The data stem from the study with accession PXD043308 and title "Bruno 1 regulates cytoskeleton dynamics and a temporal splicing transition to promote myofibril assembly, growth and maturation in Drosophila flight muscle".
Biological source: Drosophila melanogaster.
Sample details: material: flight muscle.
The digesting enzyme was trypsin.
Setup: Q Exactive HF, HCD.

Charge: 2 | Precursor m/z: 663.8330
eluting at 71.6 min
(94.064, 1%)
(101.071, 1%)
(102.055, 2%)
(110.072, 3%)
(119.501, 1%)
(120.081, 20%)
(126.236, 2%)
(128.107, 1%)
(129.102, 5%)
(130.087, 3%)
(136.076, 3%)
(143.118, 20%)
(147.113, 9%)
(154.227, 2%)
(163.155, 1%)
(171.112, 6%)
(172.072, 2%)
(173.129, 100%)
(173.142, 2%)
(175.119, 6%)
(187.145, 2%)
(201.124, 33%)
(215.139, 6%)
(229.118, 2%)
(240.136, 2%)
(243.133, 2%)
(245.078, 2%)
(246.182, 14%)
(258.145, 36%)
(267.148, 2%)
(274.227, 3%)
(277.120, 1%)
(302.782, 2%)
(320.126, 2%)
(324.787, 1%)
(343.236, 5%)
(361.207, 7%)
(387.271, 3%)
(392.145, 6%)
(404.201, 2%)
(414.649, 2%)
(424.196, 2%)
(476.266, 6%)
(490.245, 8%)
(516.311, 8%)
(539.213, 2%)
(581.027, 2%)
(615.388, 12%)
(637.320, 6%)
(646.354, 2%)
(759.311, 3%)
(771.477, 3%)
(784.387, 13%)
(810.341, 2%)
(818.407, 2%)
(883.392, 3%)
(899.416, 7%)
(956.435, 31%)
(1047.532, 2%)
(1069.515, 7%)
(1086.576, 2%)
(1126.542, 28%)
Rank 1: SLGLGDFFEDVK (0.99)
Modifications: none
Elemental formula: C61H91N13O20
Monoisotopic mass: 1325.6503 Da
Mass error: +0.8 ppm
Precursor neutral mass: 1325.651 Da
Termini: one end was not made by the enzyme
Assigned peaks: y1 at 147.113; y2 at 246.182; y3 at 361.207; y5 at 637.320; y6 at 784.387; y7 at 899.416; y8 at 956.435; y9 at 1069.515; y10 at 1126.542; b2 at 201.124; b3 at 258.145; y1-H2O at 129.102; y1-NH3 at 130.087; b3-H2O at 240.136; a2 at 173.129; internal LG-CO at 143.118; internal LG at 171.112; internal ED at 245.078; internal FE at 277.120; internal GDF at 320.126; internal FED at 392.145; internal DFFE at 539.213; E immonium at 102.055; F immonium at 120.081